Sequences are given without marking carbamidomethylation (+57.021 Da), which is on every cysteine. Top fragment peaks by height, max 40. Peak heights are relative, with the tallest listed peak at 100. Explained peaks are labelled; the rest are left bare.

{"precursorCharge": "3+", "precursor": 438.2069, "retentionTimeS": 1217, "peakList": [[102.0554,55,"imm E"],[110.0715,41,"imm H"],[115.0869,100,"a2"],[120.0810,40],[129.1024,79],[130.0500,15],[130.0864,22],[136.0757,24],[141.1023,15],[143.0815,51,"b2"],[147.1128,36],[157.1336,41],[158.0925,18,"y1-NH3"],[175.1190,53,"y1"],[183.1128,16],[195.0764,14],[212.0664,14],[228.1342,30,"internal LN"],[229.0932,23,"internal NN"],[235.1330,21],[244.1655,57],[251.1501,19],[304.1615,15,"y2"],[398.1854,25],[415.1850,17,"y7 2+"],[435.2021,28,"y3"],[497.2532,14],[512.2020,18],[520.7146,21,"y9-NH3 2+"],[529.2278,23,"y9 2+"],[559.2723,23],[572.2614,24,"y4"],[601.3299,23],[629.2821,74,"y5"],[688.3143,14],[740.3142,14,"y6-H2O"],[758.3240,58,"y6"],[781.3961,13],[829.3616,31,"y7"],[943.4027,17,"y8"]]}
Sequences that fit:
1. AALNNAEGHMER 99%
Mods: none
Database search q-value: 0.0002
Organism: Sparus aurata
Measured neutral mass: 1311.599 Da
Order not shown by the fragments: none
Further peaks fit a co-eluting peptide: LHM[Oxidation]VEEGEEPK, charge 3, m/z 438.54; its peaks: 147.1128 y1; 244.1655 y2; 251.1501 b2; 398.1854 b3; 497.2532 b4; 559.2723 y5; 688.3143 y6

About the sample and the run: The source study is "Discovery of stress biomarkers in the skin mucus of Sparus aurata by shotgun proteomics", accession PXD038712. Taxon: Sparus aurata. Experimental condition: material: skin mucus; treatment: hypoxia. Peptides were generated by digestion with trypsin. The peptides were measured on Q Exactive.